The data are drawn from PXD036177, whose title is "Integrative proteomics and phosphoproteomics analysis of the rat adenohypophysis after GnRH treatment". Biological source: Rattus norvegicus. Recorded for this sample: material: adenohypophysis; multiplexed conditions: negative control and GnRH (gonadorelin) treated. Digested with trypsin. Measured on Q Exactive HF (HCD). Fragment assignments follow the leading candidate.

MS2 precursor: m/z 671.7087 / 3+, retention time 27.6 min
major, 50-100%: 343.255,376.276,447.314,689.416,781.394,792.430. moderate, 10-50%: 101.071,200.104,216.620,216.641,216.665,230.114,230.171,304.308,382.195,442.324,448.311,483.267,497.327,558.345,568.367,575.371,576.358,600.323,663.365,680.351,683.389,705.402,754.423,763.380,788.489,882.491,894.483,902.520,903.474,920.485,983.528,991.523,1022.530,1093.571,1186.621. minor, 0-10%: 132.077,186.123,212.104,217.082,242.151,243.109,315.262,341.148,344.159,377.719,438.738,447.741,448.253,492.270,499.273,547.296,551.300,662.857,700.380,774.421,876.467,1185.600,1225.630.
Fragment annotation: 376.28 = y1+ | 447.31 = y2+ | 575.37 = y3+ | 689.42 = y4+ | 788.49 = y5+ | 902.52 = y6+ | 343.26 = b1+ | 497.33 = b3+ | 568.37 = b4+ | 683.39 = b5+ | 754.42 = b6+ | 882.49 = b7+ | 983.53 = b8+ | 1225.63 = b10+ | 558.35 = y3-NH3+ | 1093.57 = b9-H2O+ | 315.26 = a1+ | 200.10 = int(AQ) | 212.10 = int(QT-H2O) | 230.11 = int(QT) | 243.11 = int(QN) | 341.15 = int(PGAD) | 344.16 = int(TQN) | 101.07 = immonium Q | 230.17 = whole tag
Ranking:
1. (+229.16)-IPGADAQTQNVNQAK(+229.16), almost certain
PTMs: a TMT 6/10/11-plex tag on the N-terminus and a TMT 6/10/11-plex tag on K15 | Formula: C80[13C]8H147N23[15N]2O28 | Mass error: -0.7 ppm | Share of listed intensity explained: 52% | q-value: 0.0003 | Order taken from the database: P2-G3
Further peaks fit a co-eluting peptide: (+229.16)-YASETLQAQSEEAK(+229.16) (3+), giving 551.30 = b3+ | 576.36 = y3+ | 705.40 = y4+ | 781.39 = b5+ | 792.43 = y5+ | 894.48 = b6+ | 920.49 = y6+ | 991.52 = y7+ | 1022.53 = b7+